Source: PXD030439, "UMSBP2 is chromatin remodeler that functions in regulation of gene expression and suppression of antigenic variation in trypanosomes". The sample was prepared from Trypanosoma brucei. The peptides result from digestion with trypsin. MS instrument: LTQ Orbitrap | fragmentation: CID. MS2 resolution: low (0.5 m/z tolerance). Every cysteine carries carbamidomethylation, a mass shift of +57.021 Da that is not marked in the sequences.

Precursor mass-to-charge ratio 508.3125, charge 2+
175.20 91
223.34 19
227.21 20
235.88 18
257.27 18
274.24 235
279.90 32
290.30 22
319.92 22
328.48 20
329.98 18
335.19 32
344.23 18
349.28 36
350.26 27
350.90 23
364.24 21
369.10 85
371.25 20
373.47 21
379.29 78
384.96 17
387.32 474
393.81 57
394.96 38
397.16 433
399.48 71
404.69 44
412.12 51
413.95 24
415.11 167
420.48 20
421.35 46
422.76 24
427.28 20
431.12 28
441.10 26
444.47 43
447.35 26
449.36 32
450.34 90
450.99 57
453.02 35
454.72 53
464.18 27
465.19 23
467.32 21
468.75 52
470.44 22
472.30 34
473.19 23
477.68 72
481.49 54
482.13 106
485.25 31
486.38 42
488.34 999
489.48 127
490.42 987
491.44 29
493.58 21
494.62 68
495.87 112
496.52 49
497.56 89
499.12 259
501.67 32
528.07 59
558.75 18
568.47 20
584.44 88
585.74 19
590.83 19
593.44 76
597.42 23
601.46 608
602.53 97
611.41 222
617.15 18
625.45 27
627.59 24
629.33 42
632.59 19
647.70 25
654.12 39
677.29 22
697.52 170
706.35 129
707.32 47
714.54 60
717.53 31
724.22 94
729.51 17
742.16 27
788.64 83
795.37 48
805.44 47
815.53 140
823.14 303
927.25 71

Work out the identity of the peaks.
175.20 is y1, 274.24 is y2, 387.32 is y3, 397.16 is b4-H2O, 470.44 is y4-H2O, 488.34 is y4, 489.48 is y4+i, 499.12 is p-H2O²⁺, 584.44 is y5-NH3, 601.46 is y5, 602.53 is y5+i, 611.41 is b6-H2O, 629.33 is b6, 697.52 is y6-NH3, 714.54 is y6, 815.53 is y7

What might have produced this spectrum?
EATLLTLVR, 0.99

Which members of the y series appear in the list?
y1, y2, y3, y4, y5, y6 and y7.

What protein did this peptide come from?
Protein kinase, putative (Tb06.5F5.880, Q583M3), residues 83 to 91.

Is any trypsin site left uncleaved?
No missed sites.

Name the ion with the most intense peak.
Identity of m/z 488.34: y4 - the last 4 residues (TLVR), charge 1+.